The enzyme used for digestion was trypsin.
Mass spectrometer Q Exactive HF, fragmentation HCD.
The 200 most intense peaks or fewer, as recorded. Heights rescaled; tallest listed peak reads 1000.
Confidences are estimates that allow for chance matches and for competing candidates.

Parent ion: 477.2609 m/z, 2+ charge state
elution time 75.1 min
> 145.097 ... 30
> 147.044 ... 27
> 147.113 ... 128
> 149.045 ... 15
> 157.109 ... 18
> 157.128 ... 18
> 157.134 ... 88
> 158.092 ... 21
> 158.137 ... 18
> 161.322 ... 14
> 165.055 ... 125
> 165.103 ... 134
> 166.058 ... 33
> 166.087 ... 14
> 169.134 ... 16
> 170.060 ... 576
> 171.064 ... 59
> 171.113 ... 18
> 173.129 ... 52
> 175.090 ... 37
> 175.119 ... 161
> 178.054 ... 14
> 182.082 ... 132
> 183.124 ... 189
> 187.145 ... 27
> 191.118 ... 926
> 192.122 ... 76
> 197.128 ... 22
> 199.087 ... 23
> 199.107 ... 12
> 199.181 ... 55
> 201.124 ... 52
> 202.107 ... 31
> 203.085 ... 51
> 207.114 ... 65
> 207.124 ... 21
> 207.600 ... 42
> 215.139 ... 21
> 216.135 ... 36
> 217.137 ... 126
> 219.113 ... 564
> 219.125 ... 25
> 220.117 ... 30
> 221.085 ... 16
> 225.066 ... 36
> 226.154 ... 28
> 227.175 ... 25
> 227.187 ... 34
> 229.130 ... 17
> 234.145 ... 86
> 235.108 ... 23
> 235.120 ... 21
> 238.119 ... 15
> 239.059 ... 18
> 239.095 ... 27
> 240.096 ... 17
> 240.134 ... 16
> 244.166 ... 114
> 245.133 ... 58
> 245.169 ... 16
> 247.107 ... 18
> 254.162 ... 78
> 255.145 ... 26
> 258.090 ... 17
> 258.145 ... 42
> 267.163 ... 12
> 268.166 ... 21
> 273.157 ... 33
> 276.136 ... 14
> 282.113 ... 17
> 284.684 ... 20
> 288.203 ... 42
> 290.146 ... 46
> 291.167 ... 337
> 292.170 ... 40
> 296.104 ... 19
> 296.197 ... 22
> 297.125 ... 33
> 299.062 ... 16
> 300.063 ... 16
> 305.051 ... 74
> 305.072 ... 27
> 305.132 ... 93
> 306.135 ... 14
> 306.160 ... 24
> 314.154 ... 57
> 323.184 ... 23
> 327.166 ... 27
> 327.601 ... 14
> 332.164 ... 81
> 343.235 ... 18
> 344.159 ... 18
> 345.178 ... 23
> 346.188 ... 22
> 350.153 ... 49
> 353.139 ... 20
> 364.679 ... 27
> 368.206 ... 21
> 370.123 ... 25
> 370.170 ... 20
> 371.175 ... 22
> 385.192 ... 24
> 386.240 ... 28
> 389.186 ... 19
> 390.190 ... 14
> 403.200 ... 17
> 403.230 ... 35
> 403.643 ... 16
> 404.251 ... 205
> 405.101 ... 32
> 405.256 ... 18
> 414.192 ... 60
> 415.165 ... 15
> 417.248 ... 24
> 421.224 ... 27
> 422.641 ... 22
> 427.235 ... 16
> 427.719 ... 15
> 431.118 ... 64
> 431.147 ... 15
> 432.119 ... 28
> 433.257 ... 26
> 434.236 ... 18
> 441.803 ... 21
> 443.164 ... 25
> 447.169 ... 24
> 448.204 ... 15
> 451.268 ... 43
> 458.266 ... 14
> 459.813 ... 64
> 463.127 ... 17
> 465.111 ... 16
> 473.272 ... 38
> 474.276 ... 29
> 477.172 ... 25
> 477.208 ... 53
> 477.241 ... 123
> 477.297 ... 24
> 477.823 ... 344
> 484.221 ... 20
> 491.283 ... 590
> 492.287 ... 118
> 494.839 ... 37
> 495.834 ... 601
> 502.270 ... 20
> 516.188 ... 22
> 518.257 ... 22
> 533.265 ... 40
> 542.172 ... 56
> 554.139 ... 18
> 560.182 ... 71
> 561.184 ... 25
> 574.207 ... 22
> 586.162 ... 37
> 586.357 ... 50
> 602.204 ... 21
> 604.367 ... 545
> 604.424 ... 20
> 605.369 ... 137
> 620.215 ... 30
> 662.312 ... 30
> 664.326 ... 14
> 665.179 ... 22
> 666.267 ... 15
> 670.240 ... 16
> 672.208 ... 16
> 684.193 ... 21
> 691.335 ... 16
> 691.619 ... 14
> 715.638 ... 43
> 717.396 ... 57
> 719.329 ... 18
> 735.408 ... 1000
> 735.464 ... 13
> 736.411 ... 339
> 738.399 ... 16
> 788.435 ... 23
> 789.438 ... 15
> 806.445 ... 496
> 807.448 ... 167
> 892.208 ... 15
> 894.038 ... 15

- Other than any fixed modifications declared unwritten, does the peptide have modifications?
  No modification to report.

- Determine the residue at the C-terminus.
  Lysine, written K.

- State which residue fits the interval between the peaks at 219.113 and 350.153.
  With a residue mass of 131.040, methionine (M) matches the gap of 131.040.

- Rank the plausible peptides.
  FAMLSLGSK
Posterior probability: 99%
Other candidates: -

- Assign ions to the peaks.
  y1 +K (147.113); y2 +S (234.145); y3 +G (291.167); y4 +L (404.251); y5 +S (491.283); y6 +L (604.367); y7 +M (735.408); y7++ (368.206); y8 +A (806.445); b2 +FA (219.113); b3 +M (350.153); y2-H2O (216.135); y3-H2O (273.157); y4-H2O (386.240); y5-H2O (473.272); y6-H2O (586.357); y7-H2O (717.396); y8-H2O (788.435); a2 (191.118); internal LG (171.113); internal LS-CO (173.129); internal AM-CO (175.090); internal LS (201.124); internal AM (203.085); internal ML-CO (217.137); internal SLG-H2O (240.134); internal ML (245.133); internal SLG (258.145); internal MLS-H2O (314.154); internal MLS (332.164); internal SLGS (345.178); internal AMLS (403.200); a2 M+1 (192.122); b2 M+1 (220.117); y3 M+1 (292.170); y4 M+1 (405.256); y5 M+1 (492.287); y6 M+1 (605.369); y7 M+1 (736.411); y8-H2O M+1 (789.438); y8 M+1 (807.448)

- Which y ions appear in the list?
  y1, y2, y3, y4, y5, y6, y7 and y8.

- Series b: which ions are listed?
  b2 and b3.

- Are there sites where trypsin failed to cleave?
  Zero missed sites.

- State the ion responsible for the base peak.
  What appears at m/z 735.408 is y7, namely the last 7 residues (MLSLGSK), charge 1+.